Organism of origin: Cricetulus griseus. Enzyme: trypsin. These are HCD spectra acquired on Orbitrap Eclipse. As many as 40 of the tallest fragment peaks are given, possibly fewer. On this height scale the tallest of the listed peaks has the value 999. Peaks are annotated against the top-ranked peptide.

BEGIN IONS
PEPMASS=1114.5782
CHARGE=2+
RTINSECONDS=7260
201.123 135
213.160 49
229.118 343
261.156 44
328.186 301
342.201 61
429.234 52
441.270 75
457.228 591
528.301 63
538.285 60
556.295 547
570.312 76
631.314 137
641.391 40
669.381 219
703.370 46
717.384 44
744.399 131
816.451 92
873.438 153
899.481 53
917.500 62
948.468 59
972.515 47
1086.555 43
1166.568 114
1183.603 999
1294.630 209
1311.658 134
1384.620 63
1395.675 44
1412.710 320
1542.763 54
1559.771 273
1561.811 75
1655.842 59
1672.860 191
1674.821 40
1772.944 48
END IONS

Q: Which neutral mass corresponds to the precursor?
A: Multiplying (m/z − 1.00728) by 2 gives a neutral mass of 2227.142 Da.

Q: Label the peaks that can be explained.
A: 201.123: a2 | 213.160: internal-IV | 229.118: b2 | 261.156: y2 | 328.186: b3 | 342.201: internal-IVE | 429.234: a4 | 441.270: internal-IVEV | 457.228: b4 | 528.301: a5 | 538.285: b5-H2O | 556.295: b5 | 631.314: y5 | 669.381: b6 | 744.399: y6 | 816.451: b7 | 873.438: y7 | 899.481: b8-H2O | 917.500: b8 | 972.515: y8 | 1086.555: y9 | 1166.568: y10-NH3 | 1183.603: y10 | 1294.630: y11-NH3 | 1311.658: y11 | 1395.675: y12-NH3 | 1412.710: y12 | 1542.763: y13-NH3 | 1559.771: y13 | 1655.842: y14-NH3 | 1672.860: y14

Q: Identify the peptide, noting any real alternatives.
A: DIVEVLFTQPNVELNQQNK
Est. probability: 99%

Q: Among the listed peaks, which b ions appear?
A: b2, b3, b4, b5, b6, b7 and b8.

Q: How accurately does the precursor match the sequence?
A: Calculation gives m/z 1114.5815, hence an error of -3.0 ppm.

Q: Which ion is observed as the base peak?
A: m/z 1183.603 corresponds to y10, i.e. the last 10 residues (PNVELNQQNK), charge 1+.